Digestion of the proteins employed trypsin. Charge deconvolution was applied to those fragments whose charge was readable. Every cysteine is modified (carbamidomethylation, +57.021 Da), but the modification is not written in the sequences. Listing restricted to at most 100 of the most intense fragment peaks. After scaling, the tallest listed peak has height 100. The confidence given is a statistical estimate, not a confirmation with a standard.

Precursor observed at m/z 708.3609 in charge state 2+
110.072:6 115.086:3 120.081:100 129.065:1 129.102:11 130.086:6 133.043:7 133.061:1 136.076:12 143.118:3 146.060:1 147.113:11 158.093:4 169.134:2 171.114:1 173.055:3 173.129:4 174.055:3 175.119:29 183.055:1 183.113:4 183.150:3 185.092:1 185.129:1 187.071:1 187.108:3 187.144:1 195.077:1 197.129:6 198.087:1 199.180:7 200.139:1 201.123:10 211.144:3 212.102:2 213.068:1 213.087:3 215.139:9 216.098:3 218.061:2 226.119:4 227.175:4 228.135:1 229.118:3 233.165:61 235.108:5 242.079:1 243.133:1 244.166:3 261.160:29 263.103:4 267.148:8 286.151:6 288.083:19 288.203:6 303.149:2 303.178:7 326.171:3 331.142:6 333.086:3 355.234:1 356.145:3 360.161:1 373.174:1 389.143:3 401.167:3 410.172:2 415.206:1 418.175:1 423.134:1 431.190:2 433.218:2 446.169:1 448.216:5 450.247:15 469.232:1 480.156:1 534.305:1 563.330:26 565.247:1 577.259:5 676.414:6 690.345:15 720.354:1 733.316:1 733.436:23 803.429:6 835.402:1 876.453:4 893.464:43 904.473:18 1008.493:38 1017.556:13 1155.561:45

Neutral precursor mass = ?
M = (m/z − 1.00728) × 2 = 1414.707 Da.

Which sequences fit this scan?
LFFDCGILFQR (confidence 99%)

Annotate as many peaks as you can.
m/z 120.08: Imm-F
m/z 233.17: a(2)
m/z 1155.56: y(9)
m/z 893.46: y(7)
m/z 1008.49: y(8)
m/z 175.12: y(1)
m/z 261.16: b(2)
m/z 563.33: y(4)
m/z 733.44: y(6)
m/z 450.25: y(3)
m/z 303.18: y(2)
m/z 199.18: internal IL-CO
m/z 133.04: Imm-C(cam)
m/z 331.14: internal CGI
m/z 676.41: y(5)
m/z 286.15: y(2)-NH3
m/z 235.11: internal FD-CO
m/z 263.10: internal FD
m/z 227.18: internal IL
m/z 158.09: y(1)-NH3
m/z 143.12: internal GI-CO
m/z 333.09: internal DCG
m/z 218.06: internal CG
m/z 410.17: internal FFD
m/z 433.22: y(3)-NH3
m/z 423.13: internal FDC
m/z 480.16: internal FDCG
m/z 446.17: internal DCGI
m/z 171.11: internal GI

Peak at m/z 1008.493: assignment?
The peak at m/z 1008.493 is assigned to y(8), which represents the last 8 residues (DCGILFQR), charge 1+.

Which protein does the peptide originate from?
Glutathione S-transferase 1-like isoform X1 (LOC118274077, A0A9R0DC25, Spodoptera frugiperda), residues 106 to 116; it is shared, with other genes numbering 1.

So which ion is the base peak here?
Ion Imm-F is the peak at m/z 120.081: the immonium ion of phenylalanine.